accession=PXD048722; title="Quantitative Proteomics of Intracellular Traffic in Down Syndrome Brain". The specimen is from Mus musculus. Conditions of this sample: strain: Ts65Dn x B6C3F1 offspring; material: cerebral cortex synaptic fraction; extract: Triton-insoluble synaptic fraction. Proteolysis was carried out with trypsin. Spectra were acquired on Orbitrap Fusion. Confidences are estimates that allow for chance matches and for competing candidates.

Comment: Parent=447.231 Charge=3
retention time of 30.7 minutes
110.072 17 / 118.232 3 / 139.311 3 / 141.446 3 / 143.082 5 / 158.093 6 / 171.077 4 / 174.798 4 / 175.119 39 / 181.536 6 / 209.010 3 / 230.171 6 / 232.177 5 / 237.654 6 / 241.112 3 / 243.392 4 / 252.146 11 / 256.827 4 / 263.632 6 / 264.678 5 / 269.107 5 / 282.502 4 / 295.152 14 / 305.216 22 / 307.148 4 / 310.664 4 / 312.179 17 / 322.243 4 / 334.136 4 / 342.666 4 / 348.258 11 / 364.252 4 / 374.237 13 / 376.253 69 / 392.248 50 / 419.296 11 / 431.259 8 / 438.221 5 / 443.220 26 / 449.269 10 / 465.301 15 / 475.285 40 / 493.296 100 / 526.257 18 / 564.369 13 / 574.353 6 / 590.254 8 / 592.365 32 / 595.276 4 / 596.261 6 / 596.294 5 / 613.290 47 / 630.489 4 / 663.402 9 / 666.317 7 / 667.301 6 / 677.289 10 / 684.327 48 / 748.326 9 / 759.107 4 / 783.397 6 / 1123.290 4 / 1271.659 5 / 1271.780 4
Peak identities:
ion	m/z
y1	175.119
y2	312.179
y3	443.220
y4	590.254
y5	677.289
y6	748.326
b1	392.248
b2	493.296
b3	592.365
b4	663.402
y1-NH3	158.093
y2-NH3	295.152
y4-CH4SO	526.257
y5-CH4SO	613.290
y6-CH4SO	684.327
y7-CH4SO	783.397
b2-H2O	475.285
b3-H2O	574.353
a1	364.252
a2	465.301
a3	564.369
internal-MH-CO	241.112
internal-MH	269.107
imm(H)	110.072
tag ion	305.216
Top candidate: [TMTpro]-STVASM[Oxidation]MHR
Match probability: 0.99
PTMs: a TMTpro tag on the N-terminus and oxidation on M6 | Formula: C48[13C]7H95N15[15N]2O17S2 | Calculated monoisotopic mass: 1338.6709 Da | Cleavages seen: 8 of 8 | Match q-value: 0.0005 | Neutral mass: 1338.671 Da | Residues whose order the peaks leave open: none